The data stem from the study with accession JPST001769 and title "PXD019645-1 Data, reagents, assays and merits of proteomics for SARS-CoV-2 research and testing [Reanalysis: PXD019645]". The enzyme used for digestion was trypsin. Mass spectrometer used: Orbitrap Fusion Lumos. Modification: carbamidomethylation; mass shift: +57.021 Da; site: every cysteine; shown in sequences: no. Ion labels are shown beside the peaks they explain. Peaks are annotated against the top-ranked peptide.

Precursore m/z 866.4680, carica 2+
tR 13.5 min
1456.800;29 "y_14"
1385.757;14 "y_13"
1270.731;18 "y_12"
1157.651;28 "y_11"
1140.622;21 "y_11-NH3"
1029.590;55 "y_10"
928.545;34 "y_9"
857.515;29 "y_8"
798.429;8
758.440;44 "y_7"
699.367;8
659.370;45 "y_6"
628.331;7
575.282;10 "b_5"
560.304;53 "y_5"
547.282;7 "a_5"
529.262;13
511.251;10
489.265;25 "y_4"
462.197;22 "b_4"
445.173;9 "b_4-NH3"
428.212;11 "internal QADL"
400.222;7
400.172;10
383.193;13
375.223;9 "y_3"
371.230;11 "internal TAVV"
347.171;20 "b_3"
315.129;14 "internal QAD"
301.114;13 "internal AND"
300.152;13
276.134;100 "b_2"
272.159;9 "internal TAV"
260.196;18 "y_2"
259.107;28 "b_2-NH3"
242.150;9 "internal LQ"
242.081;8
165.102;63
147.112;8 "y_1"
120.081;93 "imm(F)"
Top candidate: FQADLQTAVVVANDIK (0.99)
Modified residues: none; Error: +0.7 ppm; Neutral mass: 1730.921 Da; Order not fixed by the main ion series: F1-Q2